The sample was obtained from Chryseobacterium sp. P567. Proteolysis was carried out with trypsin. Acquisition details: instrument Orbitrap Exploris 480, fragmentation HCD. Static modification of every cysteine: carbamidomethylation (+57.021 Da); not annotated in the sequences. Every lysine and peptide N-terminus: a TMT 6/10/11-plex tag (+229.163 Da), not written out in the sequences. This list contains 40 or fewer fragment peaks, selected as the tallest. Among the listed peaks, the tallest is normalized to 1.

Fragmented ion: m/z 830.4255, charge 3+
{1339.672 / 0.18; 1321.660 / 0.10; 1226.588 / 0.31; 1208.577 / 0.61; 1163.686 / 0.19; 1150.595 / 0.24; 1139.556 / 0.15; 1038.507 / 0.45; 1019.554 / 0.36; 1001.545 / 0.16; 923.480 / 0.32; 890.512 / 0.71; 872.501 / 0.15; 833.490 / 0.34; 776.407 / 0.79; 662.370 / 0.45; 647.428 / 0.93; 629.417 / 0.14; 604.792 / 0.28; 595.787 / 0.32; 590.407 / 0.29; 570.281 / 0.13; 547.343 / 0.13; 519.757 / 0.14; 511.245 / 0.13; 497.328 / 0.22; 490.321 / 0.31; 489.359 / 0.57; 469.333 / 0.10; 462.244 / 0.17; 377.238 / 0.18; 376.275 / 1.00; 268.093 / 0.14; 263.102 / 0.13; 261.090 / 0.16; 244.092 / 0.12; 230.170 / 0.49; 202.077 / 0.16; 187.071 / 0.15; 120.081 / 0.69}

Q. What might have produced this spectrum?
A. FLGDNFDTSLMEGGEGTLK
Assignment confidence: 0.99
Close rivals: -

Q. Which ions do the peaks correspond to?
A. 120.081 -> imm(F); 187.071 -> EG internal; 230.170 -> intact tag; 244.092 -> EGG internal; 261.090 -> ME internal; 263.102 -> FD internal; 376.275 -> y1; 377.238 -> b1; 489.359 -> y2; 490.321 -> b2; 547.343 -> b3; 590.407 -> y3; 629.417 -> y4-18; 647.428 -> y4; 662.370 -> b4; 776.407 -> b5; 833.490 -> y6; 872.501 -> y7-18; 890.512 -> y7; 923.480 -> b6; 1001.545 -> y8-18; 1019.554 -> y8; 1038.507 -> b7; 1139.556 -> b8; 1150.595 -> y9; 1208.577 -> b9-18; 1226.588 -> b9; 1321.660 -> b10-18; 1339.672 -> b10